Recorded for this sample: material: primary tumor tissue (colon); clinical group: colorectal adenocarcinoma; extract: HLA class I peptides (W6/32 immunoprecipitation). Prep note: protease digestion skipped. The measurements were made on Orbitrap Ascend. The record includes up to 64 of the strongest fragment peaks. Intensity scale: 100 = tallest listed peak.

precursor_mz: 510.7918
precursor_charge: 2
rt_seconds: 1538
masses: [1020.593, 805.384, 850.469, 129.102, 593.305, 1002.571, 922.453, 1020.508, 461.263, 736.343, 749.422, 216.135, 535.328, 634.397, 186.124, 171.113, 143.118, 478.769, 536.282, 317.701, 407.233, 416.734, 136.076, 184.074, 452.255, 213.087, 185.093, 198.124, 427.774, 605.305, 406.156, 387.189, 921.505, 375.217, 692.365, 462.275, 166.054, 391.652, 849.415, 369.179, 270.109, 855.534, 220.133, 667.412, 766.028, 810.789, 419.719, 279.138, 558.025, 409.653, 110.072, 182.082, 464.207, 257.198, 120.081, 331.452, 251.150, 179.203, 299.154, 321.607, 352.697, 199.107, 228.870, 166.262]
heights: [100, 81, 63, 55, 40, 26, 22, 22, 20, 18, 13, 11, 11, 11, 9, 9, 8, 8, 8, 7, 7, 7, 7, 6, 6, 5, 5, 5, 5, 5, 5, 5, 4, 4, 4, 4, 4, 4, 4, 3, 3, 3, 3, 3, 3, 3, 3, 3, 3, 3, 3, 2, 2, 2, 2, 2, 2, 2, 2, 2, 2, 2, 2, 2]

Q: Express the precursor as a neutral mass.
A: The m/z less the proton mass (1.00728), all multiplied by 2, is 1019.569 Da.

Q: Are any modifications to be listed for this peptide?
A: Yes. Reportable: oxidation on M9.

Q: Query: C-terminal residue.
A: That is methionine (M).

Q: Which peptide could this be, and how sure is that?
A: VATDVKKLM[Oxidation], very high

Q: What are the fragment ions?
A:
- y1, 166.05
- y2, 279.14
- y3, 407.23
- y4, 535.33
- y5, 634.40
- y5++, 317.70
- y6, 749.42
- y6++, 375.22
- y7, 850.47
- y8, 921.51
- y8++, 461.26
- b2, 171.11
- b4, 387.19
- b8, 855.53
- y7-H2O++, 416.73
- y8-H2O++, 452.26
- b4-H2O, 369.18
- a2, 143.12

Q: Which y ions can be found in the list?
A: y1, y2, y3, y4, y5, y6, y7 and y8.

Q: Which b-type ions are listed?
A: b2, b4 and b8.

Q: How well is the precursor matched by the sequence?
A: By calculation the m/z is 510.7915, which means an error of +0.5 ppm.

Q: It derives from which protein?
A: BAR/IMD domain-containing adapter protein 2-like 2 (BAIAP2L2, Q6UXY1), residues 484 to 492.